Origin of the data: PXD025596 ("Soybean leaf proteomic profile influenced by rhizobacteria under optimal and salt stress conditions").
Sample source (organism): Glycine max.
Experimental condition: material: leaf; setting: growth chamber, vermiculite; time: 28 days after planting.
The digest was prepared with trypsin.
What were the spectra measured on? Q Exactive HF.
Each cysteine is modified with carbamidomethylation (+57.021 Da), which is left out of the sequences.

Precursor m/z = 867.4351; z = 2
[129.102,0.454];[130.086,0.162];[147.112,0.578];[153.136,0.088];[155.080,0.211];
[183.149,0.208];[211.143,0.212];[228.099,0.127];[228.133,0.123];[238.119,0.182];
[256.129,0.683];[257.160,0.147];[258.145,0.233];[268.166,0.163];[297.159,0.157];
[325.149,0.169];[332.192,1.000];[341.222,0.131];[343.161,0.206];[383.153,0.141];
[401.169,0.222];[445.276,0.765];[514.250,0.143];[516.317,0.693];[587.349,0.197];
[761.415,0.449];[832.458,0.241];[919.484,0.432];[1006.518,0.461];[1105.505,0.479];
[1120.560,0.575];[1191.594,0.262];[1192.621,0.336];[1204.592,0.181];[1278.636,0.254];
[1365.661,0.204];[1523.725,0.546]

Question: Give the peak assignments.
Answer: y1 (147.112) | y3 (332.192) | y4 (445.276) | y5 (516.317) | y6 (587.349) | y8 (761.415) | y9 (832.458) | y10 (919.484) | y11 (1006.518) | y12 (1120.560) | y13 (1191.594) | y14 (1278.636) | y15 (1365.661) | y17 (1523.725) | b2 (211.143) | b3 (268.166) | y1-H2O (129.102) | y1-NH3 (130.086) | y2-H2O (257.160) | y2-NH3 (258.145) | a2 (183.149) | internal PG (155.080) | internal PGT-H2O (238.119) | internal PGT (256.129) | internal PGTS (343.161)

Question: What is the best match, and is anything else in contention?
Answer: LPGTSSANSSASSAALGQK
Estimated confidence: very high, 99%

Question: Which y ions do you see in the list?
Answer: y1, y3, y4, y5, y6, y8, y9, y10, y11, y12, y13, y14, y15 and y17.